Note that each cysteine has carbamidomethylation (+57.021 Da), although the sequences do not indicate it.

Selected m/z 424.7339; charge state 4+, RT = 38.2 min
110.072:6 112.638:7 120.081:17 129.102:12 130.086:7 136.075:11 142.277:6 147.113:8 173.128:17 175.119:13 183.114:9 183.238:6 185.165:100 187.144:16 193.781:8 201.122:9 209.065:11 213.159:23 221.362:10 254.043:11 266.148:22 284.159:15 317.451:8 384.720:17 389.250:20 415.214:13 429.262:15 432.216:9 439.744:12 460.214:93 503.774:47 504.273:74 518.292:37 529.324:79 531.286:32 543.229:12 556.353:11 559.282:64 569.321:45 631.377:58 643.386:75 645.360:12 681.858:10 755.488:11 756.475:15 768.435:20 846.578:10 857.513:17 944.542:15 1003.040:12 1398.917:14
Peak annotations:
imm. H: 110.072
TV-CO internal: 173.128
y1: 175.119
TV-H2O internal: 183.114
VL-CO internal: 185.165
TV internal: 201.122
VL internal: 213.159
y6²⁺: 384.720
y3: 389.250
y7-H2O²⁺: 439.744
b4: 460.214
y8-H2O²⁺: 503.774
y4: 518.292
a5: 531.286
b5: 559.282
y9²⁺: 569.321
y5: 631.377
y6: 768.435
Best match: SRN(deam)TVLQQHLETLR
Reliability: firm
Modifications: deamidation on N3 | Monoisotopic mass: 1694.9064 Da | Precursor mass error: +0.1 ppm | Protein: High mobility group protein 20A (HMG20A, Q9NP66) | Protein's organism: Homo sapiens | Measured neutral mass: 1694.906 Da

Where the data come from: The biological material was derived from Homo sapiens. Digest: trypsin. Precursor fragmentation: HCD.